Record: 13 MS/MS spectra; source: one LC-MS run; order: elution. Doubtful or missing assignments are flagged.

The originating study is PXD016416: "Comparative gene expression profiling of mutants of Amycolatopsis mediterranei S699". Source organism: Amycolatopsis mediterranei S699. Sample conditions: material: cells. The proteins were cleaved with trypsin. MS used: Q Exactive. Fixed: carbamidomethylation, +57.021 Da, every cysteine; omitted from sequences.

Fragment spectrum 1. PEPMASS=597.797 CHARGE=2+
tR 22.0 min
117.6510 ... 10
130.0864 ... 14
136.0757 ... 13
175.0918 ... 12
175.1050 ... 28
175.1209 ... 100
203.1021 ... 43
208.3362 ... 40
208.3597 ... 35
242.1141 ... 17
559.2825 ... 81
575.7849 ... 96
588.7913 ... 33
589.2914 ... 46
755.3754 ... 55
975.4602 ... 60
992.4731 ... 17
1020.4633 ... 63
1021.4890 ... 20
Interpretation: TTGYGRPSAER
Conf.: strong
Calculated monoisotopic mass: 1193.5789 Da; Explained intensity: 71%; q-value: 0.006; Protein's organism: Amycolatopsis mediterranei
Peak identities: 136.08 [immonium Y], 175.11 [a2], 175.12 [y1], 203.10 [b2], 242.11 [b3-18], 559.28 [y5], 588.79 [precursor-18^2], 589.29 [precursor-17^2], 755.38 [y7-17], 975.46 [y9-17], 992.47 [y9], 1020.46 [b10]

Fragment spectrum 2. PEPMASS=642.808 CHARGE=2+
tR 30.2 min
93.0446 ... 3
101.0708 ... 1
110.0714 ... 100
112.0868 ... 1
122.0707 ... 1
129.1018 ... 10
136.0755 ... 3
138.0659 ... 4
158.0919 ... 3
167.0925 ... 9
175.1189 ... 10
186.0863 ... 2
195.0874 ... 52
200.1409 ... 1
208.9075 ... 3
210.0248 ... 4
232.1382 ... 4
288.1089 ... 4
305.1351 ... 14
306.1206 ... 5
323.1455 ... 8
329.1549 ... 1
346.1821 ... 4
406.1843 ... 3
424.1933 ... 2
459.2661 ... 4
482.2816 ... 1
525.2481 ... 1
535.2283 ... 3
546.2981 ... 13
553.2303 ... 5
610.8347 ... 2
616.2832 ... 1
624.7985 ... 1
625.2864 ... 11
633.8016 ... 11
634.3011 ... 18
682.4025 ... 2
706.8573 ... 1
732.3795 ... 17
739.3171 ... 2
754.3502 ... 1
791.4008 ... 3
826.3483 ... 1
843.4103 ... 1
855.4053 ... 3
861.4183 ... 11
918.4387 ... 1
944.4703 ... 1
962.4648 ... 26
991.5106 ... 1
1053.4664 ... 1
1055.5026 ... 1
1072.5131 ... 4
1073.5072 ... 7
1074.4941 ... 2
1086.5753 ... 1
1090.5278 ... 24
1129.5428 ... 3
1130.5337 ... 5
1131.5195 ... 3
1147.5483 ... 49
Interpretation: HGQTEWSLNGR
Conf.: very strong
Calculated monoisotopic mass: 1283.6007 Da; Explained intensity: 81%; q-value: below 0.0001; Protein's organism: Amycolatopsis mediterranei
Peak identities: 101.07 [immonium Q], 110.07 [immonium H], 112.09 [immonium R-17], 158.09 [y1-17], 167.09 [a2], 175.12 [y1], 186.09 [int. GQ], 195.09 [b2], 232.14 [y2], 305.14 [b3-18], 306.12 [b3-17], 323.15 [b3], 329.15 [y3-17], 346.18 [y3], 406.18 [b4-18], 424.19 [b4], 459.27 [y4], 535.23 [b5-18], 546.30 [y5], 553.23 [b5], 633.80 [precursor-18^2], 732.38 [y6], 739.32 [b6], 826.35 [b7], 843.41 [y7-18], 861.42 [y7], 962.46 [y8], 1053.47 [b9], 1072.51 [y9-18], 1073.51 [y9-17], 1090.53 [y9], 1129.54 [y10-18], 1147.55 [y10]

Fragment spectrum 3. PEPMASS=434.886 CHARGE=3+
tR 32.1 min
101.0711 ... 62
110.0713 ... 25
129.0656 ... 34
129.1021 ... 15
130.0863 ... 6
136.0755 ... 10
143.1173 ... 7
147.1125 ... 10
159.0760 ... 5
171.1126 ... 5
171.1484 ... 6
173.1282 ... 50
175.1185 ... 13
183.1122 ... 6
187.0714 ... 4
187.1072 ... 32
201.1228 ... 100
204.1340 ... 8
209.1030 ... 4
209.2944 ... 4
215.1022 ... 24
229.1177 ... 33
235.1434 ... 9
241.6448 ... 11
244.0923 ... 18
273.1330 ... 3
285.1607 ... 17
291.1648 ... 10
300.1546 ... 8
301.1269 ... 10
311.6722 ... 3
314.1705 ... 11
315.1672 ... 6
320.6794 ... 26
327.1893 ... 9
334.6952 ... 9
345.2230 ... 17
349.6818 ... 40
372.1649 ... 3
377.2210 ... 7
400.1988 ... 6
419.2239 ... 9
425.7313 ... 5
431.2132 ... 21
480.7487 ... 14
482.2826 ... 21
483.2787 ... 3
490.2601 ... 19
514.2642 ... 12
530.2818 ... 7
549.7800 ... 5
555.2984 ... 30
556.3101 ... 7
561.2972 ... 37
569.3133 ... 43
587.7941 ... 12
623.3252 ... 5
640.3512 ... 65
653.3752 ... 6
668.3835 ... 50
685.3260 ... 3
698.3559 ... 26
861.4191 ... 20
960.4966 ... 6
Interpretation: GADVVYHAAGASGK
Conf.: very strong
Calculated monoisotopic mass: 1301.6364 Da; Explained intensity: 41%; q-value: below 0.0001; Protein's organism: Amycolatopsis mediterranei
Peak identities: 101.07 [a2], 110.07 [immonium H], 129.07 [b2], 129.10 [y1-18], 130.09 [y1-17], 136.08 [immonium Y], 147.11 [y1], 187.11 [y2-17], 204.13 [y2], 244.09 [b3], 291.16 [y3], 314.17 [int. DVV], 349.68 [y8^2], 372.16 [int. YHA], 400.20 [int. VYH], 419.22 [y5], 431.21 [y9^2], 480.75 [y10^2], 490.26 [y6], 530.28 [y11^2], 561.30 [y7], 587.79 [y12^2], 698.36 [y8], 861.42 [y9], 960.50 [y10]

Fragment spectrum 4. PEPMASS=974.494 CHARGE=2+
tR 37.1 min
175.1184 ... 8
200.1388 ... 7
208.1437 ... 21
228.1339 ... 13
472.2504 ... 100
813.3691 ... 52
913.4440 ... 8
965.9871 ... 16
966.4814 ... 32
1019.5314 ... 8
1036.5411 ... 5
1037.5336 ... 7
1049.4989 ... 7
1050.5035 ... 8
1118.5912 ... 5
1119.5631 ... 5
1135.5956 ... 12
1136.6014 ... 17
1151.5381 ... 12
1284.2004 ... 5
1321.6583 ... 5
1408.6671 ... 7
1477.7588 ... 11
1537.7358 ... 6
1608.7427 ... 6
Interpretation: QVIAESGLTHVPEDPAER
Conf.: strong
Calculated monoisotopic mass: 1946.9698 Da; Explained intensity: 54%; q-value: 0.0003; Protein's organism: Amycolatopsis mediterranei
Peak identities: 175.12 [y1], 200.14 [a2], 228.13 [b2], 472.25 [y4], 813.37 [y7], 1036.54 [b10], 1049.50 [y9], 1050.50 [y9 iso1], 1118.59 [b11-17]

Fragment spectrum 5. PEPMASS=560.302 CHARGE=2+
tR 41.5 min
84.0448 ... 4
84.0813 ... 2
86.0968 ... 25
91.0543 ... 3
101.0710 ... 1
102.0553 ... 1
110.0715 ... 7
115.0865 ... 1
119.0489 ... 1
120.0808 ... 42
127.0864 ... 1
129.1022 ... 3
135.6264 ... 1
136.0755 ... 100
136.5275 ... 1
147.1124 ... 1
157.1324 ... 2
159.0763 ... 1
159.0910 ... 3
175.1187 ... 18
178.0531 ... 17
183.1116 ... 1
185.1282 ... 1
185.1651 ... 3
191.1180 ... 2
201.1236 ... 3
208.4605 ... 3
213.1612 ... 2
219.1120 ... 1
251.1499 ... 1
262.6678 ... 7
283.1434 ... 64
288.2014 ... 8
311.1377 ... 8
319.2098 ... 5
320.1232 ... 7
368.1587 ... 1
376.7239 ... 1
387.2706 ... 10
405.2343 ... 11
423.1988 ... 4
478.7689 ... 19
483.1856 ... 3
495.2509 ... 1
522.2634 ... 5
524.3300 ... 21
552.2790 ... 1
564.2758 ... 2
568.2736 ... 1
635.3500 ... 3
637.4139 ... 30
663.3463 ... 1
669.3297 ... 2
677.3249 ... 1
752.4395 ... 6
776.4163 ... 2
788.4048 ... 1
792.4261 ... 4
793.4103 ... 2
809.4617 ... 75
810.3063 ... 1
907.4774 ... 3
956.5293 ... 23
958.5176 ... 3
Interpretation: YFGDLHVLR
Conf.: very strong
Calculated monoisotopic mass: 1118.5873 Da; Explained intensity: 85%; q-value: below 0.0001; Protein's organism: Amycolatopsis mediterranei
Peak identities: 86.10 [immonium L/I], 110.07 [immonium H], 120.08 [immonium F], 136.08 [immonium Y], 175.12 [y1], 185.17 [int. VL-28], 213.16 [int. VL], 251.15 [int. LH], 262.67 [y4^2], 283.14 [a2], 288.20 [y2], 311.14 [b2], 319.21 [y5^2], 320.12 [int. FGD], 368.16 [b3], 376.72 [y6^2], 387.27 [y3], 405.23 [y7^2], 423.20 [int. GDLH], 478.77 [y8^2], 483.19 [b4], 524.33 [y4], 637.41 [y5], 752.44 [y6], 809.46 [y7], 956.53 [y8]

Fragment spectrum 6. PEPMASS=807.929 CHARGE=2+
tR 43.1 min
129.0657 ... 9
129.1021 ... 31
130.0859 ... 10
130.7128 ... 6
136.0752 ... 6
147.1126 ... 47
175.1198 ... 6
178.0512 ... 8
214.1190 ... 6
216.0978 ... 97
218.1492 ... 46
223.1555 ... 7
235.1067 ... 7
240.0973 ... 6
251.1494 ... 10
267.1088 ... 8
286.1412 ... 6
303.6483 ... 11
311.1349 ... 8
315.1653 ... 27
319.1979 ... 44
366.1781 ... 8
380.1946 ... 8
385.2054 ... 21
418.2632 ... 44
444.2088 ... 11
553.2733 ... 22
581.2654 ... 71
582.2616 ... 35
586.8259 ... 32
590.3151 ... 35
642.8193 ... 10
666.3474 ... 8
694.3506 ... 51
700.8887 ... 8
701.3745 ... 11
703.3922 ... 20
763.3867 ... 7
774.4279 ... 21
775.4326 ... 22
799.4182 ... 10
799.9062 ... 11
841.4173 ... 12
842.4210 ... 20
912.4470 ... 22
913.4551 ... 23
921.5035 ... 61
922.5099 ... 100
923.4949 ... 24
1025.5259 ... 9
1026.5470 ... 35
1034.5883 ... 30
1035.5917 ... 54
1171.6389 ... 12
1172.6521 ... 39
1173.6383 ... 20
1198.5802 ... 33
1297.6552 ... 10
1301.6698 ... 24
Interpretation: TNVEHIFAIGDVTAK
Conf.: very strong
Calculated monoisotopic mass: 1613.8413 Da; Explained intensity: 59%; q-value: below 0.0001; Protein's organism: Amycolatopsis mediterranei
Peak identities: 129.10 [y1-18], 130.09 [y1-17], 147.11 [y1], 214.12 [int. NV], 216.10 [b2], 218.15 [y2], 223.16 [int. HI-28], 251.15 [int. HI], 267.11 [int. EH], 286.14 [int. IGD], 315.17 [b3], 319.20 [y3], 366.18 [int. VEH], 380.19 [int. EHI], 385.21 [int. IGDV], 418.26 [y4], 444.21 [b4], 553.27 [a5], 581.27 [b5], 590.32 [y6], 694.35 [b6], 703.39 [y7], 774.43 [y8], 799.42 [precursor-17^2], 841.42 [b7], 912.45 [b8], 913.46 [b8 iso1], 921.50 [y9], 1025.53 [b9], 1034.59 [y10], 1171.64 [y11]

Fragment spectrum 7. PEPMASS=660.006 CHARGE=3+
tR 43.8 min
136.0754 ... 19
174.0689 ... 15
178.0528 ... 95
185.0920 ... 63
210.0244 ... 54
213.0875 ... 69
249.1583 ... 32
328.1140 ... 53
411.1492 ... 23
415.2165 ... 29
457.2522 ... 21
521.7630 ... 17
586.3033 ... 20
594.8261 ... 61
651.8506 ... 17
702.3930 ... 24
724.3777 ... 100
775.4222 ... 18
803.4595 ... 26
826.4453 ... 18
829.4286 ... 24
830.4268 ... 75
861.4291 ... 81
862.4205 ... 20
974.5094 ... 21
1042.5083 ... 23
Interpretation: DPDTFTITLIHPHEVSR
Conf.: strong
Calculated monoisotopic mass: 1976.9956 Da; Explained intensity: 50%; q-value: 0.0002; Protein's organism: Amycolatopsis mediterranei
Peak identities: 185.09 [a2], 213.09 [b2], 328.11 [b3], 411.15 [b4-18], 586.30 [y10-17^2], 594.83 [y10^2], 724.38 [y6], 775.42 [y13^2], 861.43 [y7], 974.51 [y8]

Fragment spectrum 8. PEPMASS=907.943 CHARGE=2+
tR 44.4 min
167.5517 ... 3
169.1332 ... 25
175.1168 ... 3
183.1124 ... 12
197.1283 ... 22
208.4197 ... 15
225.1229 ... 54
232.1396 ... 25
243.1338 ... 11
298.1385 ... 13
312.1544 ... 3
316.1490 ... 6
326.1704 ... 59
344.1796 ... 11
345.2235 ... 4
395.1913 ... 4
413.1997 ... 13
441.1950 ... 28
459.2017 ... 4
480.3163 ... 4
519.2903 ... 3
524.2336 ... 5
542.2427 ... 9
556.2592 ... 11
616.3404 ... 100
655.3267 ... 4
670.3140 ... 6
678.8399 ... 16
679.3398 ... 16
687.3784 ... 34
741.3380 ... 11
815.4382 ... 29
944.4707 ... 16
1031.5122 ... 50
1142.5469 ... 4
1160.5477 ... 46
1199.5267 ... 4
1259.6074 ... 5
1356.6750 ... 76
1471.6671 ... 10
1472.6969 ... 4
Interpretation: [Acetyl]-TVTDPVESEQAPSSLGR
Conf.: very strong
Calculated monoisotopic mass: 1813.8694 Da; Explained intensity: 90%; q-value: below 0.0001
Peak identities: 169.13 [int. PV-28], 175.12 [y1], 197.13 [int. PV], 225.12 [b2-18], 232.14 [y2], 243.13 [b2], 298.14 [int. VTD-18], 312.15 [int. DPV], 316.15 [int. VTD], 326.17 [b3-18], 344.18 [b3], 345.22 [y3], 413.20 [int. VTDP], 441.20 [b4-18], 459.20 [b4], 519.29 [y5], 542.24 [int. PVESE], 556.26 [b5], 616.34 [y6], 655.33 [b6], 678.84 [y13^2], 679.34 [y13^2 iso1], 687.38 [y7], 815.44 [y8], 944.47 [y9], 1031.51 [y10], 1142.55 [y11-18], 1160.55 [y11], 1199.53 [b11], 1259.61 [y12], 1356.68 [y13]

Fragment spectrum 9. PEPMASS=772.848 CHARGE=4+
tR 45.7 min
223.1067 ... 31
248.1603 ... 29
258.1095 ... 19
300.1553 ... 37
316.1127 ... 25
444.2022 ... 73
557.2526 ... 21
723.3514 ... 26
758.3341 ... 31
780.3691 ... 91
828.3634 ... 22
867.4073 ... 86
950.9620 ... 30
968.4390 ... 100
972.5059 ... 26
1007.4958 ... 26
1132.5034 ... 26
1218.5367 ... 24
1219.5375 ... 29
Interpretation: AVEADAEAAADAATGIEGGAESYTSGSTATDTK
Conf.: strong
Calculated monoisotopic mass: 3087.3640 Da; Explained intensity: 72%; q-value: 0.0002; Protein's organism: Amycolatopsis mediterranei
Peak identities: 248.16 [y2], 258.11 [int. ADA], 300.16 [b3], 316.11 [int. EAD], 557.25 [b6], 723.35 [y7], 758.33 [y16-17^2], 780.37 [y8], 828.36 [b9], 867.41 [y9], 968.44 [y10], 1218.54 [y12], 1219.54 [y12 iso1]

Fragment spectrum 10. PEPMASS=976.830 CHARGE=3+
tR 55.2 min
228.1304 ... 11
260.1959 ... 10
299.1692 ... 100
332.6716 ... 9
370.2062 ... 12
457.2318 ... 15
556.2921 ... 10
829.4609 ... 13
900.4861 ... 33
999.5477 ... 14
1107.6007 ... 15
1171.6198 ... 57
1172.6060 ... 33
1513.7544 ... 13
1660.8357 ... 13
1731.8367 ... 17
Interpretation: AVQASGQDIEVVAFNDLGDVATM[Oxidation]AHLLK
Conf.: strong
Calculated monoisotopic mass: 2927.4699 Da; Explained intensity: 86%; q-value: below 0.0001; Protein's organism: Amycolatopsis mediterranei
Peak identities: 228.13 [int. VQ], 260.20 [y2], 299.17 [b3], 370.21 [b4], 457.23 [b5], 829.46 [y7], 900.49 [y8], 999.55 [y9], 1107.60 [y11-64], 1171.62 [y11], 1513.75 [y14], 1660.84 [y15], 1731.84 [y16]

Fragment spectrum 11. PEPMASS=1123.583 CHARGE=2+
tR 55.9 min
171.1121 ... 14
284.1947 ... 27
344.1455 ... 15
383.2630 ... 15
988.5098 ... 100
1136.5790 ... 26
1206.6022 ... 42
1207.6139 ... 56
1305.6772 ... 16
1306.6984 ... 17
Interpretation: VALVEDQWVAFPTWSQLEK
Conf.: strong
Calculated monoisotopic mass: 2245.1419 Da; Explained intensity: 87%; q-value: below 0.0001; Protein's organism: Amycolatopsis mediterranei
Peak identities: 171.11 [b2], 284.19 [b3], 344.15 [int. VED], 383.26 [b4], 988.51 [y8], 1206.60 [y10], 1207.61 [y10 iso1], 1305.68 [y11]

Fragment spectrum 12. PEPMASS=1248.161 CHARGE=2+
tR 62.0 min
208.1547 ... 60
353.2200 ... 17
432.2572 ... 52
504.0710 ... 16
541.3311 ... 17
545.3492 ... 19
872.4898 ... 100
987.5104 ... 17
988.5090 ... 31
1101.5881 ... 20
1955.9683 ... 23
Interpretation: VLASAVANAENNLQLDPETLWVK
Conf.: weak
Peak identities: 353.22 [b4-18], 432.26 [y3], 541.33 [b6], 545.35 [y4], 872.49 [y7], 987.51 [y8]

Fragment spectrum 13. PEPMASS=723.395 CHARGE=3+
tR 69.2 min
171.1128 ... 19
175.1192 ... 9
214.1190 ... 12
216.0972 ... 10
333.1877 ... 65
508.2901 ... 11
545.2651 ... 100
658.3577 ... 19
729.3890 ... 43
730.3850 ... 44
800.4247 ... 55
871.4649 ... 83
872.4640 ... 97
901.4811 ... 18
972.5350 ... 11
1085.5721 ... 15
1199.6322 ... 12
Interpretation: VASGASVSQLIANVAAALPDGTR
Conf.: strong
Calculated monoisotopic mass: 2167.1597 Da; Explained intensity: 67%; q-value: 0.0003; Protein's organism: Amycolatopsis mediterranei
Peak identities: 171.11 [b2], 175.12 [y1], 214.12 [int. NV], 216.10 [y4-17^2], 333.19 [y3], 545.27 [y5], 658.36 [y6], 729.39 [y7], 800.42 [y8], 871.46 [y9]